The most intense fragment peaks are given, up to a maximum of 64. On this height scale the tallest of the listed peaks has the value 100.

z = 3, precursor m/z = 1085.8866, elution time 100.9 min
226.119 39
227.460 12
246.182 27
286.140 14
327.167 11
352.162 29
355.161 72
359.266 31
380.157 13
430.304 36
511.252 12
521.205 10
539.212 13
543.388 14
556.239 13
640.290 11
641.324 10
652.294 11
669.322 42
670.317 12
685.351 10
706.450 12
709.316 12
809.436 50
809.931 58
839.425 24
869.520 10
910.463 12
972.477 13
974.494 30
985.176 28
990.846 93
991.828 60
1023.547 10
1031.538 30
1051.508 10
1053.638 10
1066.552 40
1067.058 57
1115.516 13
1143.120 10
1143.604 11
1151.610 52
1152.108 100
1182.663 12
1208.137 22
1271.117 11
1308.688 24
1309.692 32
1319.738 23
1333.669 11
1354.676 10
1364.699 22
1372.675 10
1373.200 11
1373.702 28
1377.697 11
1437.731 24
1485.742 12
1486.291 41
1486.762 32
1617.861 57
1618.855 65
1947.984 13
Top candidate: GDLPGAESNLGLALSNEPSNHEALYYLALVK
Probability: 99%
Modifications: none
Molecular formula: C145H227N37O48
Precursor mass error: -2.4 ppm
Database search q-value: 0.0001
Protein match: MJ0042 family finger-like domain/tetratricopeptide repeat protein (MXAN_1942, Q1DAZ3)
Position in protein: 1390-1420
Species: Myxococcus xanthus
Measured neutral mass: 3254.638 Da
Assigned peaks:
y_21++ isotope: 1152.108
y_28+++: 990.846
int. PGAE: 355.161
y_14 isotope: 1618.855
y_14++ isotope: 809.931
y_19++ isotope: 1067.058
y_14: 1617.861
y_21++: 1151.610
y_14++: 809.436
y_19++: 1066.552
int. PGA: 226.119
y_4: 430.304
b_14 isotope: 1309.692
y_3: 359.266
y_17++: 974.494
y_25++ isotope: 1373.702
y_2: 246.182
b_14: 1308.688
y_11: 1319.738
y_22++: 1208.137
y_25-NH3++: 1364.699
b_3: 286.140
y_5: 543.388
y_17: 1947.984
int. PGAESN: 556.239
y_10: 1182.663
b_6: 511.252
b_8-H2O: 709.316
y_6: 706.450
b_7: 640.290
b_15-H2O: 1377.697
y_25++: 1373.200
y_9: 1053.638
y_7: 869.520

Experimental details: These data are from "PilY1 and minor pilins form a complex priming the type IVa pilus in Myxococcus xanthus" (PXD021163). The specimen is from Myxococcus xanthus DK 1622. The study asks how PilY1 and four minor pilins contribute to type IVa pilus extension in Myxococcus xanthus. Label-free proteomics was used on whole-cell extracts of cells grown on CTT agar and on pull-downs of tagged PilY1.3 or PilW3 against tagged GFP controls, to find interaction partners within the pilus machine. Experimental condition: strain: DK1622 derivative. The sample was digested using trypsin. Instrument used: Q Exactive.